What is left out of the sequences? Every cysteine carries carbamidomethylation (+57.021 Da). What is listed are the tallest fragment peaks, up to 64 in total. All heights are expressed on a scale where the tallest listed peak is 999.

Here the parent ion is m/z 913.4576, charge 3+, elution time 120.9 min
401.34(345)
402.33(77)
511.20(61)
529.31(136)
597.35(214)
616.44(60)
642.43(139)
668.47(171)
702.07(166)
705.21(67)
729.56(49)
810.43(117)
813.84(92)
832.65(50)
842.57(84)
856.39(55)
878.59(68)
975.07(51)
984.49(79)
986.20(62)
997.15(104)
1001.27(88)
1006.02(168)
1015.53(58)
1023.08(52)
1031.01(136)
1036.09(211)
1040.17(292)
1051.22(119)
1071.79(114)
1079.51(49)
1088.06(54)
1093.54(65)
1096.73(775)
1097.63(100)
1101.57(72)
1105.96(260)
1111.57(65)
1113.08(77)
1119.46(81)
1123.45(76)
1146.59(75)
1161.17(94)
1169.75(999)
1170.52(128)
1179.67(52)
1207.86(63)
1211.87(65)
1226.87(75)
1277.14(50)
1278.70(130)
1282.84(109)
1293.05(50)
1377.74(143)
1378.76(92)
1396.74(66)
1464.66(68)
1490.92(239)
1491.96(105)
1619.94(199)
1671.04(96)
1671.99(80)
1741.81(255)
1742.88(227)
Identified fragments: 401.34 is y3, 529.31 is y4, 642.43 is y5, 729.56 is y6, 1119.46 is y9, 1036.09 is y18 2+, 1071.79 is y19 2+, 597.35 is b6, 668.47 is b7, 878.59 is b9, 1179.67 is b12, 1278.70 is b13, 1377.74 is b14, 1490.92 is b15, 1619.94 is b16, 810.43 is b16 2+, 1105.96 is b21 2+, 1169.75 is b22 2+, 1282.84 is b24 2+, 1101.57 is y9-H2O, 1040.17 is b20-H2O 2+, 1096.73 is b21-H2O 2+, 402.33 is y3 isotope, 1378.76 is b14 isotope, 1491.96 is b15 isotope
Peptide matches:
1. APESLVAPLGDEVVLECETSLQPER: very high, 99%
Modifications: only the fixed ones | Elemental formula: C117H192N30O43S | Calculated mass: 2737.3480 Da | Precursor mass error: +1.1 ppm | Bond coverage: 13 of 24 | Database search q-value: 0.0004 | Protein match: Interference hedgehog (ihog, Q9VM64) | Neutral mass: 2737.351 Da | Residues whose order the peaks leave open: A1-V6, P8-L9, G10-E12, C17-T19, P23-E24

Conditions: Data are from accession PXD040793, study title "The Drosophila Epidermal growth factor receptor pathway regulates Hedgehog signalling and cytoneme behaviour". The sample originates from Drosophila melanogaster. Experimental condition: material: whole larvae; genotype: act-Gal4, Gal80ts > UAS-Ihog-RFP; treatment: RFP-Trap pull-down of Ihog-RFP; time: 18 h transgene expression; extract: RFP-Trap immunoprecipitate. Proteins were subjected to digestion with trypsin. The instrument was LTQ Orbitrap Velos, and the fragmentation method was CID. Fragments were measured at unit resolution, so match them within 0.5 m/z.